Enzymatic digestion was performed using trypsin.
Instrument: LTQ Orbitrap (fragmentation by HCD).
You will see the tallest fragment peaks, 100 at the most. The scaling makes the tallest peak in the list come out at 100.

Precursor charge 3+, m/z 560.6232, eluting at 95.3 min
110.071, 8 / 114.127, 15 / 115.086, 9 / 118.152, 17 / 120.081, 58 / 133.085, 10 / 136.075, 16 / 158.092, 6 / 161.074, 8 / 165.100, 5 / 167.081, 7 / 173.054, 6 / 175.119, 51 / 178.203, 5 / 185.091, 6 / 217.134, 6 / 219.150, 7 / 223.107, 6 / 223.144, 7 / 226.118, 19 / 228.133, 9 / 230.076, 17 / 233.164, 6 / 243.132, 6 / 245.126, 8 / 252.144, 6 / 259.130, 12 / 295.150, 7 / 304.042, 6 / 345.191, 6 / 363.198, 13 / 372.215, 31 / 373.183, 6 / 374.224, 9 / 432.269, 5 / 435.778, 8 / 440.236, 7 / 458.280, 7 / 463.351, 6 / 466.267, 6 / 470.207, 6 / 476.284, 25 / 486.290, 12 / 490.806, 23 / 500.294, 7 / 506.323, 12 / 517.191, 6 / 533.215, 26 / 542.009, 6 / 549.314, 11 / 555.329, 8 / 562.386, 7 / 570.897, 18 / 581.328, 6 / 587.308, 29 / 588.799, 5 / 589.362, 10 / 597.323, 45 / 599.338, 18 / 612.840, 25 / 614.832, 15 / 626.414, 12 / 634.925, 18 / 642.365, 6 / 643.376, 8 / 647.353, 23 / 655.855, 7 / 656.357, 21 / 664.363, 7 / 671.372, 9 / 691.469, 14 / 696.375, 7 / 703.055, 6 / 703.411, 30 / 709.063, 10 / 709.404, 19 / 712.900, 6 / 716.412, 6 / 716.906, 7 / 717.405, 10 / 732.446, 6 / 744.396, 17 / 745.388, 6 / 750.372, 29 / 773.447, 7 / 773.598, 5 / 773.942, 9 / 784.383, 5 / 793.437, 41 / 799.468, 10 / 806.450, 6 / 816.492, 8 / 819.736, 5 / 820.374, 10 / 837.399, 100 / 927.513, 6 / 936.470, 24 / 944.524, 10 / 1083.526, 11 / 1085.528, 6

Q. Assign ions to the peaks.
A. 175.119: y1 +R; 440.236: y3 +QH; 587.308: y4 +F; 750.372: y5 +Y; 837.399: y6 +S; 936.470: y7 +V; 1083.526: y8 +F; 259.130: b2 +[+28.0313]-TE; 372.215: b3 +L; 597.323: b5 +PQ; 744.396: b6 +F; 158.092: y1-NH3; 295.150: y2-NH3; 820.374: y6-NH3; 110.071: imm(H); 120.081: imm(F); 136.075: imm(Y)

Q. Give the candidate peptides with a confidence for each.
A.
- [+28.0313]-TELPQFVSYFQHR (probable, 90%)

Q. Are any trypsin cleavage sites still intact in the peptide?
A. None.